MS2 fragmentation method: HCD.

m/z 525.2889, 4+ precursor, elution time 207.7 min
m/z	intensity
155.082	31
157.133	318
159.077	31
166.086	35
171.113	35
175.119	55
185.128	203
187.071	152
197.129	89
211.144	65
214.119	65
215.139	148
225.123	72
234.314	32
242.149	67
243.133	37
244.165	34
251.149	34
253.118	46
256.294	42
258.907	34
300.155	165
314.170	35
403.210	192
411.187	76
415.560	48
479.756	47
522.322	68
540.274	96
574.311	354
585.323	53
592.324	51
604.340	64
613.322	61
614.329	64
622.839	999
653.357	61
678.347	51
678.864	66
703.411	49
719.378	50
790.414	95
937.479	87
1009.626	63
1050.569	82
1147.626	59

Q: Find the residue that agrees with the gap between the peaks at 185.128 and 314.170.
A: The step is 129.042; glutamate (E) has residue mass 129.043 and matches it.

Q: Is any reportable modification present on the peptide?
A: No, there is none to report.

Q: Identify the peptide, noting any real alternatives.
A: {"AIELGELQPPLFHLHPMR": 0.99}

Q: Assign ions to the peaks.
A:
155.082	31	?
157.133	318	a2
159.077	31	internal GE-CO
166.086	35	?
171.113	35	internal LG
175.119	55	y1
185.128	203	b2
187.071	152	internal GE
197.129	89	?
211.144	65	internal PL
214.119	65	?
215.139	148	internal IE-CO
225.123	72	internal IE-H2O
234.314	32	?
242.149	67	internal LQ
243.133	37	internal IE
244.165	34	?
251.149	34	internal HL
253.118	46	?
256.294	42	?
258.907	34	?
300.155	165	internal ELG
314.170	35	b3
403.210	192	y3
411.187	76	?
415.560	48	y10+++
479.756	47	?
522.322	68	?
540.274	96	y4
574.311	354	y9++
585.323	53	a6
592.324	51	internal PPLFH
604.340	64	?
613.322	61	b6
614.329	64	y10-NH3++
622.839	999	y10++
653.357	61	y5
678.347	51	y11-NH3++
678.864	66	?
703.411	49	?
719.378	50	?
790.414	95	y6
937.479	87	y7
1009.626	63	?
1050.569	82	y8
1147.626	59	y9

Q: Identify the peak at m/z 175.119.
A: Assignment for m/z 175.119: y1, i.e. the last residue (R), charge 1+.

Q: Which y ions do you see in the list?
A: y1, y3, y4, y5, y6, y7, y8, y9 and y10.

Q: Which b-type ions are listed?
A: b2, b3 and b6.